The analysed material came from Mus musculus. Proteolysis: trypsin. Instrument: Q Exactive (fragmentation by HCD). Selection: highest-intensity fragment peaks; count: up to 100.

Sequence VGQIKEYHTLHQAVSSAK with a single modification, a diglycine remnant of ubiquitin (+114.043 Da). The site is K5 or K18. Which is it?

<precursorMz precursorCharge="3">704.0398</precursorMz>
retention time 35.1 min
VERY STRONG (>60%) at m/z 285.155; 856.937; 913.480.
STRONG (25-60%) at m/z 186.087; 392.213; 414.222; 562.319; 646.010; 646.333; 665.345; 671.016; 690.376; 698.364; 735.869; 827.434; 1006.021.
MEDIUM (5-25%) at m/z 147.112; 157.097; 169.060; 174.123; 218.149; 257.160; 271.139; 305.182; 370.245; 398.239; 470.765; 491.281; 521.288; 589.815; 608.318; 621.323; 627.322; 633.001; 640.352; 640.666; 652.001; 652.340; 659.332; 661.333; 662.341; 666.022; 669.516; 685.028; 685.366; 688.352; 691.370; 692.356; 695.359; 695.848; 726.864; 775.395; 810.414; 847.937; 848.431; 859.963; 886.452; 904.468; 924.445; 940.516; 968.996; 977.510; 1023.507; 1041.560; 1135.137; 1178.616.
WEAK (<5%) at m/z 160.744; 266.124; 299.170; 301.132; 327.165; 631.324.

The modified site is K5, giving VGQIK[GG]EYHTLHQAVSSAK. The signal assigned to y7 at 690.376, y13 2+ at 735.869 and y8 at 827.434 is compatible with K5 and not with K18.

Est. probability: 0.99
Peak assignments:
  147.112 y1
  218.149 y2
  305.182 y3
  392.213 y4
  491.281 y5
  562.319 y6
  690.376 y7
  827.434 y8
  414.222 y8 2+
  940.516 y9
  470.765 y9 2+
  1041.560 y10
  521.288 y10 2+
  1178.616 y11
  589.815 y11 2+
  735.869 y13 2+
  856.937 y14 2+
  913.480 y15 2+
  977.510 y16 2+
  1006.021 y17 2+
  671.016 y17 3+
  157.097 b2
  285.155 b3
  398.239 b4
  810.414 b13 2+
  662.341 y12-H2O 2+
  726.864 y13-H2O 2+
  847.937 y14-H2O 2+
  848.431 y14-NH3 2+
  904.468 y15-H2O 2+
  968.996 y16-NH3 2+
  257.160 a3
  370.245 a4
  698.364 p-NH3 3+
  186.087 int GQ
  266.124 int HQ
  299.170 int GQI